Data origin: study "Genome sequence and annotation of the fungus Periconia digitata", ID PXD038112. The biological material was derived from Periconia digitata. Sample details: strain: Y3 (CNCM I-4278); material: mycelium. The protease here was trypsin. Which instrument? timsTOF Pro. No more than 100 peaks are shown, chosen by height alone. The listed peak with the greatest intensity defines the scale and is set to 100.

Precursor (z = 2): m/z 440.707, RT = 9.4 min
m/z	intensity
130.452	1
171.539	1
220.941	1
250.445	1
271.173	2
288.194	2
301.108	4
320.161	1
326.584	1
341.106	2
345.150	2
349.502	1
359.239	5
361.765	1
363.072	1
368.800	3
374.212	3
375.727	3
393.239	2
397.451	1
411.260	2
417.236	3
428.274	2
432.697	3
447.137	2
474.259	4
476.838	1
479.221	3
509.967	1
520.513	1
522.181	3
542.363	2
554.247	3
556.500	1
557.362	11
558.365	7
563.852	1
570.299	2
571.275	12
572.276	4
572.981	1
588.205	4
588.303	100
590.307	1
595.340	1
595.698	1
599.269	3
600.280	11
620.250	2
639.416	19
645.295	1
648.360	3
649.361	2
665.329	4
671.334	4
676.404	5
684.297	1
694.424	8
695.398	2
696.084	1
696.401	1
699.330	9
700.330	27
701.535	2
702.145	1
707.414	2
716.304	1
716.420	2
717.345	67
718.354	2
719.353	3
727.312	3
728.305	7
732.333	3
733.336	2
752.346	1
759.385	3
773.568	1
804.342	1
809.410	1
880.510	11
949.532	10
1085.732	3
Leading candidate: YENDALR
P(correct): 99%
Calculated monoisotopic mass: 879.4086 Da | Matched intensity: 55% | Bonds covered: 4 of 6 | From protein: Mitochondrial-processing peptidase subunit alpha (PDIGIT_LOCUS3208, A0A9W4XIX5) | Protein positions: 81-87 | Precursor neutral mass: 879.399 Da | Order not shown by the fragments: A5-R7
Annotation:
y3: 359.24
y4: 474.26
y5: 588.30
y6: 717.35
b4: 522.18
y2-17: 271.17
y5-18: 570.30
y5-17: 571.28
y6-18: 699.33
y6-17: 700.33
y5-17 isotope: 572.28
y6 isotope: 718.35